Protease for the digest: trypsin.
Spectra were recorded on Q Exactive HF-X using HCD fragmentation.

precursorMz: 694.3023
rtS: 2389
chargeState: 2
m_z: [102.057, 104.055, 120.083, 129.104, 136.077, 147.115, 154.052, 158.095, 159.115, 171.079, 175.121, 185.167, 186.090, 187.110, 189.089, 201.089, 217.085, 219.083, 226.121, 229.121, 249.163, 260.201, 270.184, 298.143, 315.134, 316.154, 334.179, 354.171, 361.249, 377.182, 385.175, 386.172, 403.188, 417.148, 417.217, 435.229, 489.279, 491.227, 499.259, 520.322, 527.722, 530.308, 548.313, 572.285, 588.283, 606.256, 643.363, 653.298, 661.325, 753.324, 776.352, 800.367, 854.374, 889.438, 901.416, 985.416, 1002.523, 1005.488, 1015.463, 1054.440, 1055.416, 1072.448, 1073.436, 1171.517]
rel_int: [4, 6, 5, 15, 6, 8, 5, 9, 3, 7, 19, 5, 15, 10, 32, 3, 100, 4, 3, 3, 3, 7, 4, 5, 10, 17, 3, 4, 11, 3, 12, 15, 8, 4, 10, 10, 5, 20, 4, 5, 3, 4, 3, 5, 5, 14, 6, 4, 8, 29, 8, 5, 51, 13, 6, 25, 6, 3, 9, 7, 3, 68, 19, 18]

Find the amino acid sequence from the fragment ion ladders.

The neutral mass of the precursor (m/z 694.3023, 2+) is 1386.590 Da.

For the y series, read from the C-terminus and start from water plus a proton (19.018):
y1 175.121: +156.103 = R
y3 377.182: +202.061 = a gap (could be A + M, or C + V, or D + S, in either order)
y4 491.227: +114.045 = N
y5 606.256: +115.029 = D
y6 753.324: +147.068 = F
y7 854.374: +101.050 = T
y8 985.416: +131.042 = M
y9 1072.448: +87.032 = S
y10 1171.517: +99.069 = V
MH+ - last y ion: 216.08 = a gap (could be C + L/I, or D + T, or E + S, in either order)

b series, N-terminal residue first, counted from a proton (1.007):
b2 217.085: +216.078 = a gap (could be C + L/I, or D + T, or E + S, in either order)
b3 316.154: +99.069 = V
b4 403.188: +87.034 = S

Sequence with mass gaps: [216.078 Da]VSMTFDN[202.061 Da]R.

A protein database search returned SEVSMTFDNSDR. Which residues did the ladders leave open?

SE accounts for the 216.078 gap (calc. 216.075).
SD accounts for the 202.061 gap (calc. 202.059).
Peptide mass: 1386.572 Da (calculated).

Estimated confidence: 99%
Fragment annotation: imm(E) = 102.057, imm(M) = 104.055, imm(F) = 120.083, y1-NH3 = 158.095, int(VS-CO) = 159.115, y1 = 175.121, int(VS) = 187.110, a2 = 189.089, b2 = 217.085, int(SM) = 219.083, int(EV) = 229.121, b3-H2O = 298.143, b3 = 316.154, y3 = 377.182, b4-H2O = 385.175, b4 = 403.188, y4 = 491.227, y9-H2O++ = 527.722, y5 = 606.256, y6 = 753.324, y7 = 854.374, y8 = 985.416, y9-H2O = 1054.440, y9-NH3 = 1055.416, y9 = 1072.448, y10 = 1171.517